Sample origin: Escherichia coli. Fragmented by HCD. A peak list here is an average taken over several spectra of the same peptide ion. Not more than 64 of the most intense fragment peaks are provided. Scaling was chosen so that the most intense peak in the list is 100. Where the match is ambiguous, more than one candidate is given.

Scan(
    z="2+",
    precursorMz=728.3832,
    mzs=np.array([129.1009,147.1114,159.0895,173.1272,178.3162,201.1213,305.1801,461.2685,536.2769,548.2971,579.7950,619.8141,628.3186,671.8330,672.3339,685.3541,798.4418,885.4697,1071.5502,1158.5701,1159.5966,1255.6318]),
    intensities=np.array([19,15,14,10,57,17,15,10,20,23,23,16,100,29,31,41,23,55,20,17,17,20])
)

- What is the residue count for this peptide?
  A total of 14 residues.

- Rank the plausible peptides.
  ISPSWSIHSGVGTK - almost certain

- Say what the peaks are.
  129.1009 y1-H2O
147.1114 y1
159.0895 imm(W)
173.1272 a2
201.1213 b2
305.1801 y3
461.2685 y5
536.2769 y10(2+)
548.2971 y6
579.7950 y11(2+)
619.8141 y12-NH3(2+)
628.3186 y12(2+)
671.8330 y13(2+)
672.3339 y13(2+) M+1
685.3541 y7
798.4418 y8
885.4697 y9
1071.5502 y10
1158.5701 y11
1255.6318 y12

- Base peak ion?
  Identity of m/z 628.3186: y12(2+) - the last 12 residues (PSWSIHSGVGTK), charge 2+.

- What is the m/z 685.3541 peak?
  m/z 685.3541 is labelled y7, which refers to the last 7 residues (HSGVGTK), charge 1+.